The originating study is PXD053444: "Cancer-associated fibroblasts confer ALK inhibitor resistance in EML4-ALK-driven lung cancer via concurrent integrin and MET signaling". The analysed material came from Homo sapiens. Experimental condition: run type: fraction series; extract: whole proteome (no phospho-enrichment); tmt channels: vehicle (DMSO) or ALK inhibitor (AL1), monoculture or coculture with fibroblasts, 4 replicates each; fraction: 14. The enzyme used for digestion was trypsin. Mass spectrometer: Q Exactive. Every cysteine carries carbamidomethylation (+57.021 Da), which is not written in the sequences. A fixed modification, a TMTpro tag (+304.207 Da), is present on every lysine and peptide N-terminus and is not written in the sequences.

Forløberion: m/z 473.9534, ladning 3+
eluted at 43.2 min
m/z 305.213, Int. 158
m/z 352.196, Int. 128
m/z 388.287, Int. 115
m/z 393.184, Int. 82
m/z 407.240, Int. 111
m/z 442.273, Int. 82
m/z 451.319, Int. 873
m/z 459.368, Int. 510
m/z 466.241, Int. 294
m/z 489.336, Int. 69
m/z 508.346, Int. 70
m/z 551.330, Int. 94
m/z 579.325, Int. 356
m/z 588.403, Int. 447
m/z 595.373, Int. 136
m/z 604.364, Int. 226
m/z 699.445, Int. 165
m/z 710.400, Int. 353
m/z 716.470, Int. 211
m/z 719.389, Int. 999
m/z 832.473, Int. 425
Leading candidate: ALDDLHK
Certainty: 95%
Calculated mass: 1418.8379 Da | Mass error: +0.4 ppm | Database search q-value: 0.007 | From protein: Transcription factor JunB (JUNB, P17275) | Organism: Homo sapiens | Order not shown by the fragments: A1-L2
Labelled peaks: 305.213 -> cleaved tag | 451.319 -> y1 | 489.336 -> b2 | 604.364 -> b3 | 719.389 -> b4 | 832.473 -> b5